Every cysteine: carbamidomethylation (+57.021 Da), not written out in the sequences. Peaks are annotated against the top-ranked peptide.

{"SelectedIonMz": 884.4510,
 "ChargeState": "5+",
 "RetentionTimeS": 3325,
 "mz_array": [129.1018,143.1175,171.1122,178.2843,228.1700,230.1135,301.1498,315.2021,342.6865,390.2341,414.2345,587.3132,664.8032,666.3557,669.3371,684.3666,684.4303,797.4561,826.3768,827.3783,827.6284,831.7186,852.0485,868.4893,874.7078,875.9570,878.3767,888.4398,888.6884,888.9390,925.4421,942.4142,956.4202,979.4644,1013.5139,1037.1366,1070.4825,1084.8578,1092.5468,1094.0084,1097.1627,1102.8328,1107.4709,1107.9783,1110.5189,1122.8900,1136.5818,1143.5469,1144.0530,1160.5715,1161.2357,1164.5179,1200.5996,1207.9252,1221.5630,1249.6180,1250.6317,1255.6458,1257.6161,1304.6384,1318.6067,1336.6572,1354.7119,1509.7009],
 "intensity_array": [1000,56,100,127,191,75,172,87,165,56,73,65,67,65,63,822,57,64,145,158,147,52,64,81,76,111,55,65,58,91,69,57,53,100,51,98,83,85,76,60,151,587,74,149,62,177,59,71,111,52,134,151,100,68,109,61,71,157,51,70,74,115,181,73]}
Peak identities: 129.1018: y1-H2O | 143.1175: a2 | 171.1122: b2 | 315.2021: y3 | 342.6865: y7²⁺ | 587.3132: y6 | 666.3557: y7-H2O | 684.3666: y7 | 797.4561: y8 | 868.4893: y9 | 1084.8578: b28³⁺ | 1094.0084: b19²⁺ | 1143.5469: b20²⁺ | 1144.0530: b20²⁺ 13C | 1160.5715: b30³⁺ | 1207.9252: b32³⁺ | 1336.6572: b23²⁺
Assignment: AVQADGQVKECYQSHRDTIVLLCKPEPELNAAIPSANPAK (fairly high)
Mods: only the fixed ones | Calculated monoisotopic mass: 4417.2159 Da | Explained intensity: 38%

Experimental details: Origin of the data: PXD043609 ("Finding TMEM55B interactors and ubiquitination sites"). The specimen is from Homo sapiens. Recorded for this sample: strain: U2OS; material: cells; genotype: overexpression of TMEM55B-GFP; extract: GFP immunoprecipitation, gel bands. The peptides result from digestion with trypsin. Mass spectrometer: Orbitrap Fusion Lumos. Fragmentation method: HCD.